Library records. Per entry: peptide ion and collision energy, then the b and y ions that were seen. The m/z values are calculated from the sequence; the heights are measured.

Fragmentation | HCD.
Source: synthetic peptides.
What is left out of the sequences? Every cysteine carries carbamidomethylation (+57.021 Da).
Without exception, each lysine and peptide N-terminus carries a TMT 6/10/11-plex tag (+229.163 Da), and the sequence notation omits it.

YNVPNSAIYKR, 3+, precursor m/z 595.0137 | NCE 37
175.119 / 33% <y1+>; 393.234 / 17% <b1+>; 404.766 / 3% <y4++>; 440.284 / 3% <y5++>; 483.800 / 7% <y6++>; 507.276 / 70% <b2+>; 606.345 / 100% <b3+>; 638.882 / 13% <y9++>; 695.440 / 10% <y3+>; 695.904 / 20% <y10++>;
804.961 / 23% <b10++>; 808.524 / 10% <y4+>; 817.441 / 13% <b5+>; 879.561 / 7% <y5+>; 904.473 / 10% <b6+>; 966.593 / 7% <y6+>; 975.510 / 20% <b7+>; 1080.636 / 10% <y7+>; 1088.594 / 10% <b8+>; 1177.689 / 80% <y8+>

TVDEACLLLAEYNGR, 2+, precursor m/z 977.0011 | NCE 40
175.119 / 42% <y1+>; 232.140 / 29% <y2+>; 331.218 / 73% <b1+>; 346.183 / 12% <y3+>; 430.286 / 25% <b2+>; 509.247 / 47% <y4+>; 545.313 / 100% <b3+>; 638.289 / 10% <y5+>; 674.356 / 57% <b4+>; 709.326 / 19% <y6+>;
745.393 / 45% <b5+>; 822.410 / 17% <y7+>; 905.424 / 75% <b6+>; 935.495 / 13% <y8+>; 1018.508 / 43% <b7+>; 1048.579 / 10% <y9+>; 1131.592 / 22% <b8+>; 1208.609 / 8% <y10+>; 1244.676 / 4% <b9+>; 1279.646 / 15% <y11+>;
1315.713 / 3% <b10+>; 1408.689 / 21% <y12+>; 1523.716 / 5% <y13+>; 1622.784 / 4% <y14+>

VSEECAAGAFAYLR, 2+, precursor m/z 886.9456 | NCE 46
175.119 / 100% <y1+>; 288.203 / 16% <y2+>; 329.239 / 57% <b1+>; 416.271 / 30% <b2+>; 451.266 / 9% <y3+>; 522.303 / 9% <y4+>; 545.313 / 46% <b3+>; 669.372 / 5% <y5+>; 674.356 / 55% <b4+>; 740.409 / 5% <y6+>;
797.430 / 7% <y7+>; 834.386 / 46% <b5+>; 868.468 / 6% <y8+>; 905.424 / 35% <b6+>; 939.505 / 6% <y9+>; 976.461 / 18% <b7+>; 1033.482 / 34% <b8+>; 1099.535 / 9% <y10+>; 1104.519 / 16% <b9+>; 1228.578 / 3% <y11+>;
1251.588 / 3% <b10+>; 1444.653 / 3% <y13+>